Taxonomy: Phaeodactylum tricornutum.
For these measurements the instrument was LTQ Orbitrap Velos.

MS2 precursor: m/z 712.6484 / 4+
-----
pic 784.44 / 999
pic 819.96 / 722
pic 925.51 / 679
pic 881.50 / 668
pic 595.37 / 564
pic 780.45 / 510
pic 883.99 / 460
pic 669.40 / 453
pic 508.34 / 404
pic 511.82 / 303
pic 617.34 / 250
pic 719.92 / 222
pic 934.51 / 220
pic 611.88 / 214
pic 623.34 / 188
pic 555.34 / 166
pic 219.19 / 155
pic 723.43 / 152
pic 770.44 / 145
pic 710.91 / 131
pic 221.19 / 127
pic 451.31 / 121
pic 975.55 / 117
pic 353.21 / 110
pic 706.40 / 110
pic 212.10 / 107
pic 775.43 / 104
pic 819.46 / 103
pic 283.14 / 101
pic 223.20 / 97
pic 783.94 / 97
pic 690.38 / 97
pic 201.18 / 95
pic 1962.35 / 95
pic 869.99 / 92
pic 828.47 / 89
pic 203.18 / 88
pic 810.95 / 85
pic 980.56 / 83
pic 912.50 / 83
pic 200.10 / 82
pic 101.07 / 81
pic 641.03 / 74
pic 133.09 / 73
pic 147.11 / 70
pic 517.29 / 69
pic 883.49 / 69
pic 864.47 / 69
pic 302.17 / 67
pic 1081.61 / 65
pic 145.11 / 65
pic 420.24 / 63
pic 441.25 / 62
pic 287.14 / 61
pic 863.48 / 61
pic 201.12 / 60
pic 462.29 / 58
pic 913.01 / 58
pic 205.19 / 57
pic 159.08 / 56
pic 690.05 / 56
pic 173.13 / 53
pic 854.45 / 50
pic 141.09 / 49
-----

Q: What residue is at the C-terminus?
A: K (lysine).

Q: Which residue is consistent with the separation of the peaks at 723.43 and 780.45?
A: Gap 57.02: glycine (G), residue mass 57.02.

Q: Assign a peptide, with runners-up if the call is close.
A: {"[iTRAQ8plex]-DK[iTRAQ8plex]AVSIDTEAQTVTGQSGK[iTRAQ8plex]": "99%"}

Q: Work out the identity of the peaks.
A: {"101.07": "imm Q", "159.08": "internal TG", "173.13": "internal SI-CO", "200.10": "internal AQ", "201.12": "internal SI", "287.14": "internal TGQ", "302.17": "internal TVT", "353.21": "y4-H2O++", "420.24": "b1+", "441.25": "y6++", "451.31": "y1+", "462.29": "b3++", "508.34": "y2+", "511.82": "b4++", "555.34": "b5++", "595.37": "y3+", "611.88": "b6++", "669.40": "b7++", "706.40": "y4-NH3+", "710.91": "b8-H2O++", "719.92": "b8++", "723.43": "y4+", "775.43": "b9-H2O++", "780.45": "y5+", "784.44": "b9++", "810.95": "b10-H2O++", "819.96": "b10++", "863.48": "y6-H2O+", "864.47": "y6-NH3+", "881.50": "y6+", "883.99": "b11++", "925.51": "b12-H2O++", "934.51": "b12++", "980.56": "y7+", "1081.61": "y8+"}